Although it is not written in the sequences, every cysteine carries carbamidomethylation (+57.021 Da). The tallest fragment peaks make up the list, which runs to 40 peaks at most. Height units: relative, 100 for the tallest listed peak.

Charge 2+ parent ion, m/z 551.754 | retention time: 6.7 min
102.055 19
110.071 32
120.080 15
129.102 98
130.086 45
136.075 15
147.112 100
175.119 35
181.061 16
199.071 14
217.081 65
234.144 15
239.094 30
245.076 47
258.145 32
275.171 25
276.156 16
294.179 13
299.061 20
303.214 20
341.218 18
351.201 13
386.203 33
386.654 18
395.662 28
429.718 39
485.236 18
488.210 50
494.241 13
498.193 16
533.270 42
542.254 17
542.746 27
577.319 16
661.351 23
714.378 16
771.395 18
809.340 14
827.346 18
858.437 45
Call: DESGHSTLEK
Reliability: 99%
Could also be: n/a
Modifications: none
Molecular formula: C44H71N13O20
Monoisotopic mass: 1101.4938 Da
Backbone bonds with an ion: 7 of 9
Neutral mass: 1101.493 Da
Order not fixed by the main ion series: S6-L8
Interpreted peaks:
102.055 19 imm(E)
110.071 32 imm(H)
120.080 15 ?
129.102 98 y1-H2O+
130.086 45 y1-NH3+
136.075 15 ?
147.112 100 y1+
175.119 35 ?
181.061 16 ?
199.071 14 ?
217.081 65 a2+
234.144 15 ?
239.094 30 ?
245.076 47 b2+
258.145 32 y2-H2O+
275.171 25 ?
276.156 16 y2+
294.179 13 ?
299.061 20 ?
303.214 20 ?
341.218 18 ?
351.201 13 ?
386.203 33 y7++
386.654 18 ?
395.662 28 ?
429.718 39 y8++
485.236 18 y9-H2O++
488.210 50 ?
494.241 13 y9++
498.193 16 ?
533.270 42 ?
542.254 17 ?
542.746 27 prec-H2O++
577.319 16 y5+
661.351 23 ?
714.378 16 y6+
771.395 18 y7+
809.340 14 b8-H2O+
827.346 18 b8+
858.437 45 y8+

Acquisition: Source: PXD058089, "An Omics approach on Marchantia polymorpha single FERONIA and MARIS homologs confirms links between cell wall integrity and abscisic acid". The origin of the sample is Marchantia polymorpha. Experimental condition: run type: fraction series; material: thallus with rhizoids; pooled conditions: Tak-1, Tak-2, Mpfer-1, Mpmri-1; extract: strong cation exchange fractionation; fraction: SCX fraction 5. enzyme=trypsin. Acquired on Q Exactive Plus with HCD.